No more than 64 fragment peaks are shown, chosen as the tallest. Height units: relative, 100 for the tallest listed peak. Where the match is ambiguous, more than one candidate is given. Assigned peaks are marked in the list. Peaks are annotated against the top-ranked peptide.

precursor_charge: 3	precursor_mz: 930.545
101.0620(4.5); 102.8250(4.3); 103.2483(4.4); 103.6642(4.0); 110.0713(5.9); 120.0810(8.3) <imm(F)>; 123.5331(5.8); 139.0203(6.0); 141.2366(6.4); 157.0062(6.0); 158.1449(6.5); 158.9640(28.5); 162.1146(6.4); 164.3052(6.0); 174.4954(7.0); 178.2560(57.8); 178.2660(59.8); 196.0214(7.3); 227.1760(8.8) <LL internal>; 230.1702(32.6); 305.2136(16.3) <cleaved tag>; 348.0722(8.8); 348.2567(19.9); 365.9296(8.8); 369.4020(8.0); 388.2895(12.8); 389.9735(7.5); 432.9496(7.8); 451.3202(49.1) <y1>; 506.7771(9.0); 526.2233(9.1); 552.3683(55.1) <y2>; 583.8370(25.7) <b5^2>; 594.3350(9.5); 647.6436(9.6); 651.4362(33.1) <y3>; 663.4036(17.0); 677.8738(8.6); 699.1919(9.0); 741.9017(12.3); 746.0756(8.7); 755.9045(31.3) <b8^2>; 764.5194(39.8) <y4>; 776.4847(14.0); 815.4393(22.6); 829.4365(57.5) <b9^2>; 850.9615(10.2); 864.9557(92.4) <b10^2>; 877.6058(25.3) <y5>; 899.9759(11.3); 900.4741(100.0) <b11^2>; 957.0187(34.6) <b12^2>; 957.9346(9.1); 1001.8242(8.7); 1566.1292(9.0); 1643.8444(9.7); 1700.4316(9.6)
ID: [+304.2071]-EAK[+304.2071]NDSEQFAALLLVTK[+304.2071]
ID confidence: almost certain
Not ruled out: n/a
Chemical formula: C107[13C]21H212N24[15N]6O37; Theoretical neutral mass: 2788.6156 Da; Cleavages seen: 10 of 16; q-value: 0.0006; Species: Mus musculus; Neutral mass: 2788.613 Da; Order not fixed by the main ion series: E1-D5, S6-Q8

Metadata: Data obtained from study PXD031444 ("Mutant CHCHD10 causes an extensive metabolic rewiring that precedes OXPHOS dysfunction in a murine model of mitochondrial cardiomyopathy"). Origin (species): Mus musculus. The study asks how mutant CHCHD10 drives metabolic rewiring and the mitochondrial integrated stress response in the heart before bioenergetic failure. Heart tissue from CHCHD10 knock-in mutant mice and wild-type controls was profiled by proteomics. Experimental condition: material: heart. Digestion protease: trypsin. Precursors were fragmented using HCD; instrument: Orbitrap Fusion Lumos.